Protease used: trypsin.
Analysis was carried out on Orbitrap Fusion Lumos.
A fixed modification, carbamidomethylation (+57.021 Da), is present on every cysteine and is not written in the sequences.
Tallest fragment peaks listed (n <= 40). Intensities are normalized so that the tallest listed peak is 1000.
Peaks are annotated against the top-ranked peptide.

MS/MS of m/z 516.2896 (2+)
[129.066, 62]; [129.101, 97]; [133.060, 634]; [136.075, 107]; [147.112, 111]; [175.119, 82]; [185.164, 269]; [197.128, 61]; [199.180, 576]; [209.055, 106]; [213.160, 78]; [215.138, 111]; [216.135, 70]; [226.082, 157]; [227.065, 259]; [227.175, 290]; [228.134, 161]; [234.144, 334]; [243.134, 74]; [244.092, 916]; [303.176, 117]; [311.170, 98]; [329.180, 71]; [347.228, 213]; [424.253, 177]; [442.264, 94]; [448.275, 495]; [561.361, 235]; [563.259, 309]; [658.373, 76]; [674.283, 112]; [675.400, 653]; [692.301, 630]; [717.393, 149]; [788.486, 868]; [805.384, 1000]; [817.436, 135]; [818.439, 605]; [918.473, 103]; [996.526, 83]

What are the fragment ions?
- 147.112: y1 +K
- 234.144: y2 +S
- 347.228: y3 +L
- 448.275: y4 +T
- 561.361: y5 +I
- 675.400: y6 +N
- 788.486: y7 +L
- 244.092: b2 +DQ
- 129.101: y1-H2O
- 216.135: y2-H2O
- 658.373: y6-NH3
- 226.082: b2-H2O
- 227.065: b2-NH3
- 329.180: a3
- 197.128: internal IT-H2O
- 215.138: internal IT
- 228.134: internal LN
- 442.264: internal LNIT

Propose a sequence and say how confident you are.
1. DQLNITLSK (confidence 0.99)

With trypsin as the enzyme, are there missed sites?
Count: 0.

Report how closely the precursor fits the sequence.
The error is -1.2 ppm, given a calculated m/z of 516.2902.

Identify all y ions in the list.
y1, y2, y3, y4, y5, y6 and y7.

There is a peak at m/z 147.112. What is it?
The peak at m/z 147.112 is assigned to y1, which represents the last residue (K), charge 1+.